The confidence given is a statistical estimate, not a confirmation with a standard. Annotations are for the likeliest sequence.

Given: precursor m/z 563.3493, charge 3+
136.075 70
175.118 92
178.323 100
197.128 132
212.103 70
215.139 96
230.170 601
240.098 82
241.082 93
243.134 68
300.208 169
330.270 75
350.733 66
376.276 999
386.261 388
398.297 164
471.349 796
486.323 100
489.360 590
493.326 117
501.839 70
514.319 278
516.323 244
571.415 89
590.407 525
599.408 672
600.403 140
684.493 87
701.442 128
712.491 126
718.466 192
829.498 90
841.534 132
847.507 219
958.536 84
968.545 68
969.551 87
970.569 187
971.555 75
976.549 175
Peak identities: y(1) +K[+229.1629] 376.276, y(2) +I 489.360, y(3) +T 590.407, y(4) +Q 718.466, y(5) +E 847.507, y(6) +E 976.549, b(2) +LK[+229.1629] 471.349, b(3) +Q 599.408, b(3)^2+ 300.208, b(4) +I 712.491, b(5) +E 841.534, b(6) +E 970.569, y(4)-NH3 701.442, y(4)-H2O^2+ 350.733, y(5)-H2O 829.498, y(6)-H2O 958.536, a(3) 571.415, a(4) 684.493, TI-H2O internal 197.128, TI internal 215.139, IE internal 243.134, K[+229.1629]Q internal 486.323, tag ion 230.170
Candidates:
1. LK[+229.1629]QIEEQTIK[+229.1629] (confidence 99%)
Mods: a TMT 6/10/11-plex tag on K2 and a TMT 6/10/11-plex tag on K10
Formula: C70[13C]8H136N16[15N]2O22
Intensity explained: 74%
Bond coverage: 8 of 9
Protein match: Radixin (RDX, P35241)
Residues: 351-360

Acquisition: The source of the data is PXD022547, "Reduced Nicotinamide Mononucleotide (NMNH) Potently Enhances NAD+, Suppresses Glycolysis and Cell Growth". The sample material stems from Homo sapiens. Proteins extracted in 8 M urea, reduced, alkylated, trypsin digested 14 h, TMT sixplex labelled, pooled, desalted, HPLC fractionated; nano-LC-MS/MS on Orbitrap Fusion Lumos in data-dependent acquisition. Experimental condition: material: cultured cells. Proteolysis: trypsin. Instrument used: Orbitrap Fusion Lumos. Fragmentation used: HCD.